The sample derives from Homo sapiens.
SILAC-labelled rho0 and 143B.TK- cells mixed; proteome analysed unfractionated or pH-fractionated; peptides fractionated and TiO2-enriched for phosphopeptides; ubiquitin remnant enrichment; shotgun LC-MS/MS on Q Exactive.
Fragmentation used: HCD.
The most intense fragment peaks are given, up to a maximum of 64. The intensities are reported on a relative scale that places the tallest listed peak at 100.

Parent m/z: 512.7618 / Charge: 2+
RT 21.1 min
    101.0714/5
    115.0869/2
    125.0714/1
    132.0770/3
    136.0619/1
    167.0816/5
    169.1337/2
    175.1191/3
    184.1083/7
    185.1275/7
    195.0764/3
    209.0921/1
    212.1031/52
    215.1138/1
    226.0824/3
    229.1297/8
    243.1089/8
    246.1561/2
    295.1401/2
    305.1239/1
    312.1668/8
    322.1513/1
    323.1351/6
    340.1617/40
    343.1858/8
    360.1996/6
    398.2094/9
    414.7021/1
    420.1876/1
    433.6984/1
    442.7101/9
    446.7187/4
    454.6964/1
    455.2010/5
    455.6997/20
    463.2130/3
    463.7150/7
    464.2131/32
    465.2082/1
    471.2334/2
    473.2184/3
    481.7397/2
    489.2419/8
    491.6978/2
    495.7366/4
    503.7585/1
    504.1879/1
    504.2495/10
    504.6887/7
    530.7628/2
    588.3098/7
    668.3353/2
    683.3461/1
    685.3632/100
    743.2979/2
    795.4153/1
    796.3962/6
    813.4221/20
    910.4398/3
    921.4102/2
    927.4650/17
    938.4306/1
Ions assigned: 685.3632 y6; 212.1031 b2; 340.1617 b3; 813.4221 y7; 927.4650 y8; 504.2495 precursor-NH3 2+; 398.2094 y7-H2O 2+; 489.2419 y4; 229.1297 y2-NH3; 243.1089 internal-NQ; 312.1668 a3; 343.1858 y6 2+; 184.1083 a2; 588.3098 y5; 796.3962 y7-NH3; 360.1996 y3; 323.1351 b3-NH3; 101.0714 Q immonium; 195.0764 b2-NH3; 910.4398 y8-NH3; 175.1191 y1; 246.1561 y2; 471.2334 y4-H2O; 668.3353 y6-NH3; 795.4153 y7-H2O; 503.7585 precursor-H2O 2+; 322.1513 b3-H2O; 215.1138 internal-NQ-CO; 420.1876 b4-NH3
ID: PNQPVENAR
Assignment confidence: 99%
Formula: C42H69N15O15 | Theoretical neutral mass: 1023.5098 Da | Error: -0.7 ppm | Share of listed intensity explained: 71% | Cleavages seen: 8 of 8 | Source protein: Filamin-C (FLNC, Q14315) | Position in protein: 211-219 | Taxon: Homo sapiens